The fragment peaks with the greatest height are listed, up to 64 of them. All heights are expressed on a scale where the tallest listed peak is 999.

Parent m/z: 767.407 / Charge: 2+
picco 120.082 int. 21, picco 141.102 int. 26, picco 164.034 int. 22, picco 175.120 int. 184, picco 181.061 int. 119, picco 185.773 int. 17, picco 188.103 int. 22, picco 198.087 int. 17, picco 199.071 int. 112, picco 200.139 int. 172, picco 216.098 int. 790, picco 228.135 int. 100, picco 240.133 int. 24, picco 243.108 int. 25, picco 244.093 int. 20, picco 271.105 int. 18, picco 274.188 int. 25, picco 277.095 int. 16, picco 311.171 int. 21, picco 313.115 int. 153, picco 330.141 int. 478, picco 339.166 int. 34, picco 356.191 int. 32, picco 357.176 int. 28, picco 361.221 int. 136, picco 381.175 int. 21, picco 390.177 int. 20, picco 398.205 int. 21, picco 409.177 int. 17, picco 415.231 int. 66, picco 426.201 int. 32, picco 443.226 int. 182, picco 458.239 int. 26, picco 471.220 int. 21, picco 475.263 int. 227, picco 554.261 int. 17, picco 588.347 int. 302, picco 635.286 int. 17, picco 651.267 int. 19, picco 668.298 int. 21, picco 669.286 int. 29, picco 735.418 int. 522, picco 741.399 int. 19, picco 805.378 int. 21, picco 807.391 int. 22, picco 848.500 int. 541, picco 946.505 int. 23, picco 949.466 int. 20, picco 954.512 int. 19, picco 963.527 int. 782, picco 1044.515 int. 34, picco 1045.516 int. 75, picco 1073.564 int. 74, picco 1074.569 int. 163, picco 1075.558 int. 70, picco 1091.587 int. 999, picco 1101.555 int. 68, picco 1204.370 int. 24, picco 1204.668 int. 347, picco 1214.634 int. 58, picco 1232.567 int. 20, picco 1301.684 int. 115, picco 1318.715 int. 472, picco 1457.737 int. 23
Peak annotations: 1091.587: y9; 216.098: b2; 963.527: y8; 848.500: y7; 735.418: y6; 330.141: b3; 1318.715: y11; 1204.668: y10; 588.347: y5; 475.263: y4; 175.120: y1; 443.226: b4; 200.139: int. NL-CO; 1074.569: y9-NH3; 313.115: b3-NH3; 361.221: y3; 1301.684: y11-NH3; 199.071: b2-NH3; 228.135: int. NL; 415.231: a4; 426.201: b4-NH3; 356.191: int. QNL; 669.286: b6-NH3; 357.176: int. LQD; 458.239: y4-NH3; 274.188: y2; 243.108: int. QN; 946.505: y8-NH3; 188.103: a2; 471.220: int. NLQD; 120.082: F immonium; 668.298: b6-H2O; 244.093: int. QD; 198.087: b2-H2O; 554.261: b5-NH3
Sequence: SQNLQDLFLNSVR [secure, 99%]
Modifications: none; Formula: C66H108N20O22; Calculated mass: 1532.7947 Da; Protein match: RNA-binding protein Hfq (hfq, P0C107); Species: Brucella abortus; Observed mass: 1532.799 Da

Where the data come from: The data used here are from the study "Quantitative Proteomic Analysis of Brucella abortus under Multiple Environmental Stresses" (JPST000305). The sample comes from Brucella abortus. Experimental condition: strain: 104-M; material: cells. enzyme=trypsin. The mass spectrometer was Q Exactive.